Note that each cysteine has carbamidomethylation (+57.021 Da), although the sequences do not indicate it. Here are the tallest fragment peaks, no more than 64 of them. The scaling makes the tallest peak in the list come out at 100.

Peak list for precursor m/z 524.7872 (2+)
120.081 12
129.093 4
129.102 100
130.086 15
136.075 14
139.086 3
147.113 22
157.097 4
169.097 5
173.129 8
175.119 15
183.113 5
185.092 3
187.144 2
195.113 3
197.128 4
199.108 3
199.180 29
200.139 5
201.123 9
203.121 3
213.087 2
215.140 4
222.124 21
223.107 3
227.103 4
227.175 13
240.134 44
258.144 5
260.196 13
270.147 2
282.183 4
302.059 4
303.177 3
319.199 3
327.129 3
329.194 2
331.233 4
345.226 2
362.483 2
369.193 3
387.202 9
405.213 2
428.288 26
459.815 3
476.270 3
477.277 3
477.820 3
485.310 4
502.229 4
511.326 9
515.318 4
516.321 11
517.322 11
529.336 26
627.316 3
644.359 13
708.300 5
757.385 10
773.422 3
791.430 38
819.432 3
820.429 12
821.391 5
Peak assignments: 120.08 = imm(F); 129.10 = y1-H2O; 130.09 = y1-NH3; 147.11 = y1; 240.13 = b2-H2O; 258.14 = b2; 260.20 = y2; 270.15 = internal TPA; 282.18 = internal PAL; 331.23 = y3; 387.20 = b3-H2O; 405.21 = b3; 428.29 = y4; 502.23 = b4-H2O; 511.33 = y5-H2O; 529.34 = y5; 644.36 = y6; 773.42 = y7-H2O; 791.43 = y7
Candidate peptides: {"EKFN[+0.9840]TPALK": "very high"}
Formula: C48H77N11O15; Mass error: -0.2 ppm; Intensity explained: 57%; Backbone bonds with an ion: 7 of 8; Protein's organism: Homo sapiens

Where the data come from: Sample origin: Homo sapiens. Protease: trypsin. The technique used to fragment the peptides was HCD.